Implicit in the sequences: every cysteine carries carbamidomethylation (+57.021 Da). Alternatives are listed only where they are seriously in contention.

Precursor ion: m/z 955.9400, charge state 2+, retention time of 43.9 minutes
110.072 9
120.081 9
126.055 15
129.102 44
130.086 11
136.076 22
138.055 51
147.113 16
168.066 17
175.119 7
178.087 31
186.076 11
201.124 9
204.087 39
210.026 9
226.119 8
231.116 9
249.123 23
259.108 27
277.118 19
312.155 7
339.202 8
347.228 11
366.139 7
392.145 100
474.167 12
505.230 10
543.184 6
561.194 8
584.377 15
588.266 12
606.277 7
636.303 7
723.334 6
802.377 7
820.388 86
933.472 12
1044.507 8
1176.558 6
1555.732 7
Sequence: [Acetyl]-YADLTEDQLPSCESLK 99%
PTMs: acetylation on the N-terminus
Monoisotopic mass: 1909.8615 Da
Bonds covered: 11 of 15
Protein match: Phosphoglycerate mutase 1 (PGAM1, P18669)
Position in protein: 142-157
Measured neutral mass: 1909.865 Da
Order not fixed by the main ion series: Y1-A2, D7-Q8, C12-E13, S14-L15
Ion assignments:
y1 +K: 147.11
y3 +SL: 347.23
y5 +CE: 636.30
y6 +S: 723.33
y7 +P: 820.39
y8 +L: 933.47
y10 +DQ: 1176.56
b2 +[Acetyl]-YA: 277.12
b3 +D: 392.15
b4 +L: 505.23
b5 +T: 606.28
y1-H2O: 129.10
y1-NH3: 130.09
y7-H2O: 802.38
y9-NH3: 1044.51
b2-H2O: 259.11
b5-H2O: 588.27
a1: 178.09
a2: 249.12
internal SL: 201.12
internal QLP: 339.20
internal PSCE: 474.17
internal PSCES: 561.19
imm. Y: 136.08

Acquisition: This sample is of Homo sapiens origin. Experimental condition: material: ejaculated spermatozoa. The proteins were cleaved with trypsin. Fragmentation | HCD.